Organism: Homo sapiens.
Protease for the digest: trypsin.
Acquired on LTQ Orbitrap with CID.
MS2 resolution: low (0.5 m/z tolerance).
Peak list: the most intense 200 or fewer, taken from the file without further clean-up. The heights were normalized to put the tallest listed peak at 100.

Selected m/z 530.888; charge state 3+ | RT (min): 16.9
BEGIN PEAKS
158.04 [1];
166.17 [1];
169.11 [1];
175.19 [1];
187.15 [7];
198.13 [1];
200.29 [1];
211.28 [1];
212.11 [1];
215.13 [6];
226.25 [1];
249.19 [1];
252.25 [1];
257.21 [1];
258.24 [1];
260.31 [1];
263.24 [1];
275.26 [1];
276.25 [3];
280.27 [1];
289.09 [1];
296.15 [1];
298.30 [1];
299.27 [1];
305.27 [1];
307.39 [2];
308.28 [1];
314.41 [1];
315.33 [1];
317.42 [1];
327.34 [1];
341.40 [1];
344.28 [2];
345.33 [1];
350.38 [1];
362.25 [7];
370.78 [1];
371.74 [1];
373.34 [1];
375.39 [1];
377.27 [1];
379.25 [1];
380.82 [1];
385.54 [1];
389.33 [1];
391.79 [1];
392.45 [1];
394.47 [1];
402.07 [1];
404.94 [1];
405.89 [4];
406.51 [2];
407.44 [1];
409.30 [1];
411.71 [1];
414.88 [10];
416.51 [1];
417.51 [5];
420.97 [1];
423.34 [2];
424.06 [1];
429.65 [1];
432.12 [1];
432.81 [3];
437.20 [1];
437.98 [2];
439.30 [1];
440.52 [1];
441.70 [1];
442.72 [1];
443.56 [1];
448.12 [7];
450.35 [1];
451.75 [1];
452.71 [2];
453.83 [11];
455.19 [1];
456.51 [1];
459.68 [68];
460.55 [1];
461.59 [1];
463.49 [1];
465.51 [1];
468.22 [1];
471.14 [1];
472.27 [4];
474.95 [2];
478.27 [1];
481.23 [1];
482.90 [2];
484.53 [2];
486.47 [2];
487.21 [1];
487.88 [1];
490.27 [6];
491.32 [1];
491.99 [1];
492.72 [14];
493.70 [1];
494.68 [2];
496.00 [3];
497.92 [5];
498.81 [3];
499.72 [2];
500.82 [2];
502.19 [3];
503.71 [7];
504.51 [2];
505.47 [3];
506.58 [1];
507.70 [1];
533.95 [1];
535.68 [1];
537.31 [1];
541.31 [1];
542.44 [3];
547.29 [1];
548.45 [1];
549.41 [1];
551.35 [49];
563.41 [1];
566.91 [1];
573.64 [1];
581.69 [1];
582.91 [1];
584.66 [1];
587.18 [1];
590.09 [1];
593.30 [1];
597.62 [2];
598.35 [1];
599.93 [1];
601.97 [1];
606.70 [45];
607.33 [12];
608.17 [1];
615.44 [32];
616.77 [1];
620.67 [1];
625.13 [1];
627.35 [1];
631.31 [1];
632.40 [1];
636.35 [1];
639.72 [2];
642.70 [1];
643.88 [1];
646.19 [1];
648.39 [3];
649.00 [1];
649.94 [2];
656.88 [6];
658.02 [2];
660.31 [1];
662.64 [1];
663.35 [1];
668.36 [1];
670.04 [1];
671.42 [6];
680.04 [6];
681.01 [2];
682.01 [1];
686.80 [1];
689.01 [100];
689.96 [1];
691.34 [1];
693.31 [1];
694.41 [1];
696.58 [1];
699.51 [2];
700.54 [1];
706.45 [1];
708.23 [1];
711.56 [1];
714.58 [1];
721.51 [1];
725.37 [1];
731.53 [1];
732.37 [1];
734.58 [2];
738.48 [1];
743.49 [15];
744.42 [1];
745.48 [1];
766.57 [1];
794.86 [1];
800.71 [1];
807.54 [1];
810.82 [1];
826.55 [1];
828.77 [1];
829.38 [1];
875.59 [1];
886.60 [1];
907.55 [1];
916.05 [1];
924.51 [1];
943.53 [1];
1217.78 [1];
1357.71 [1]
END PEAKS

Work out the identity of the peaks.
307.39	y(2)
505.47	y(4)
414.88	y(6)++
551.35	y(9)++
615.44	y(10)++
689.01	y(11)++
459.68	y(11)+++
492.72	y(12)+++
215.13	b(2)
362.25	b(3)
490.27	b(4)
648.39	b(6)
405.89	y(6)-H2O++
542.44	y(9)-H2O++
680.04	y(11)-H2O++
453.83	y(11)-H2O+++
344.28	b(3)-H2O
187.15	a(2)
606.70	y(10)-H2O++ or y(10)-NH3++
491.32	b(4) isotope
506.58	y(4) isotope

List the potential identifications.
DVM(ox)QGTDEH(cam)VVC(cam)K (85%)

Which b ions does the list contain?
b2, b3, b4 and b6.